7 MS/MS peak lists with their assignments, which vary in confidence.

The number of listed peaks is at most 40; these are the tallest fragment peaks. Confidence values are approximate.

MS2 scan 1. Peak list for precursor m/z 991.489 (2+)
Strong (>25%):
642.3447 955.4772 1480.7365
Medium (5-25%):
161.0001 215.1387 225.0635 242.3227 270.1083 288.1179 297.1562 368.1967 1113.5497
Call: DATLTPAQASAPSEPPSVDK (very likely)
Order taken from the database: D1-T3, L4-T5, P6-A9, S10-A11, P12-E14, P15-K20
Peak identities: 215.14 -> internal-TL, 270.11 -> b_3-H2O+, 288.12 -> b_3+, 297.16 -> internal-PAQ, 368.20 -> internal-PAQA, 642.34 -> y_6+, 955.48 -> y_9+, 1113.55 -> y_11+, 1480.74 -> y_15+

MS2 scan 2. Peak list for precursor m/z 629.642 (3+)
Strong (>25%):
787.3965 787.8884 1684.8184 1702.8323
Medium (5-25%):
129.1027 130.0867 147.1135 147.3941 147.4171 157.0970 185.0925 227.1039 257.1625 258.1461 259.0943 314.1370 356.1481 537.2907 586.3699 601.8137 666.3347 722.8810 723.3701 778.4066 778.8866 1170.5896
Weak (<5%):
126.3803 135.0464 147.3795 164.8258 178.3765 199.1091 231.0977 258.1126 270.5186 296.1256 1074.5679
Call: SPEQLYIFRSSETSDK (very likely)
Order taken from the database: S1-P2, L5-D15
Peak identities: 129.10 -> y_1-H2O+, 130.09 -> y_1-NH3+, 147.11 -> y_1+, 157.10 -> a_2+, 185.09 -> b_2+, 199.11 -> internal-PE-CO, 227.10 -> internal-PE, 231.10 -> internal-ET, 296.13 -> b_3-H2O+, 314.14 -> b_3+, 723.37 -> y_12++, 778.89 -> y_13-NH3++, 787.40 -> y_13++, 1684.82 -> y_14-H2O+, 1702.83 -> y_14+

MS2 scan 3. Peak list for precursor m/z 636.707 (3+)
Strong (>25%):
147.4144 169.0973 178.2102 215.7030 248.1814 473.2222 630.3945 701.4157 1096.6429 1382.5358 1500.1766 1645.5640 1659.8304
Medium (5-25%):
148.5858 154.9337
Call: ETEIILLPAVQAGLEALK (toss-up)
Peak identities: 169.10 -> internal-PA, 473.22 -> b_4+, 630.39 -> y_6+, 701.42 -> y_7+, 1096.64 -> y_11+

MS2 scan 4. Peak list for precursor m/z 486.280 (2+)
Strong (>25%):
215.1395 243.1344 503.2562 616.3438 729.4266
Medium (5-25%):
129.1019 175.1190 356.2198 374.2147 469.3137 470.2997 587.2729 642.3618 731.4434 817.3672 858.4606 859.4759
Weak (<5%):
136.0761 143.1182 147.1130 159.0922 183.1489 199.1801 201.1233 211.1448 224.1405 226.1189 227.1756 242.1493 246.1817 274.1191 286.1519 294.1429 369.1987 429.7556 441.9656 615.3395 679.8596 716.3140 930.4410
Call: LELLEAQR (near certain)
Order taken from the database: A6-Q7
Peak identities: 175.12 -> y_1+, 199.18 -> internal-LL-CO, 215.14 -> a_2+, 227.18 -> internal-LL, 243.13 -> b_2+, 286.15 -> y_2-NH3+, 356.22 -> b_3+, 374.21 -> y_3+, 503.26 -> y_4+, 616.34 -> y_5+, 729.43 -> y_6+, 858.46 -> y_7+

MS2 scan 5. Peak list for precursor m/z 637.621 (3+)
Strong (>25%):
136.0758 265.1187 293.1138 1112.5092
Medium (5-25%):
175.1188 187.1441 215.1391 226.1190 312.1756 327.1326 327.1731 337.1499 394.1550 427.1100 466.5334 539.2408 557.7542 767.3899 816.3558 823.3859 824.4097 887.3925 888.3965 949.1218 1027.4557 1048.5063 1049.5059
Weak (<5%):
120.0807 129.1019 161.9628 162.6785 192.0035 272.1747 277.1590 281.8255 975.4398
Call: YETLYEPQAGNWM(+15.99)HR (near certain)
Order taken from the database: Y1-E2, L4-E6, P7-Q8, G10-M13
Peak identities: 136.08 -> Y immonium, 175.12 -> y_1+, 187.14 -> internal-TL-CO, 215.14 -> internal-TL, 226.12 -> internal-PQ, 265.12 -> a_2+, 293.11 -> b_2+, 312.18 -> y_2+, 394.16 -> b_3+, 816.36 -> y_6+, 887.39 -> y_7+, 888.40 -> y_7+ isotope, 1048.51 -> y_9-CH4SO+, 1112.51 -> y_9+

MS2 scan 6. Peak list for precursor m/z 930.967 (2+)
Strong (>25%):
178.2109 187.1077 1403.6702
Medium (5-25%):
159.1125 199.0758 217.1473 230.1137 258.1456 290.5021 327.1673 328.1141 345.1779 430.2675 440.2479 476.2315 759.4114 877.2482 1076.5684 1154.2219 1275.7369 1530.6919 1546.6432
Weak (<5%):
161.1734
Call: SVASLPDDSMVEVTSPVK (very likely)
Order taken from the database: S1-V2, P6-D8, S9-T14, S15-K18
Peak identities: 159.11 -> a_2+, 187.11 -> b_2+, 258.15 -> b_3+, 327.17 -> b_4-H2O+, 328.11 -> internal-PDD, 345.18 -> b_4+, 430.27 -> y_4+, 440.25 -> b_5-H2O+, 1076.57 -> y_10+, 1403.67 -> y_13+

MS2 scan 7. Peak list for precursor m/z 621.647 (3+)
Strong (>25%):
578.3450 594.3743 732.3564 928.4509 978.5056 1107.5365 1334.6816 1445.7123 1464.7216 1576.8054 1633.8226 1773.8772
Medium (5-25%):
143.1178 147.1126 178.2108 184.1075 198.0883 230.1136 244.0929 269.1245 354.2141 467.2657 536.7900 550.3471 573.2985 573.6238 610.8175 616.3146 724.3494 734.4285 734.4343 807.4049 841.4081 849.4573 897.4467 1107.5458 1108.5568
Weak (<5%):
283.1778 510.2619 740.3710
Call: AGTGIENIEEDFRNGLK (near certain)
Order taken from the database: A1-T3, F12-L16
Peak identities: 147.11 -> y_1+, 230.11 -> b_3+, 244.09 -> internal-EN, 269.12 -> b_4-H2O+, 610.82 -> y_10++, 732.36 -> y_12++, 734.43 -> y_6+, 849.46 -> y_7+, 978.51 -> y_8+, 1107.55 -> y_9+, 1334.68 -> y_11+, 1445.71 -> y_12-H2O+, 1576.81 -> y_13+, 1633.82 -> y_14+, 1773.88 -> y_16-H2O+

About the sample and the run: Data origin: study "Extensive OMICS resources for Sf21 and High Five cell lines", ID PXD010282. The study covers Spodoptera frugiperda and Trichoplusia ni. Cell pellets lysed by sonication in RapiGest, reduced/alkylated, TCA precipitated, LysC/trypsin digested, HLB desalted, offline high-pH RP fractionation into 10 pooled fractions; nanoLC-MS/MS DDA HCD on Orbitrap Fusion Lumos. Protease used: trypsin. Where isotope peaks gave a fragment's charge, it was converted to its singly charged m/z.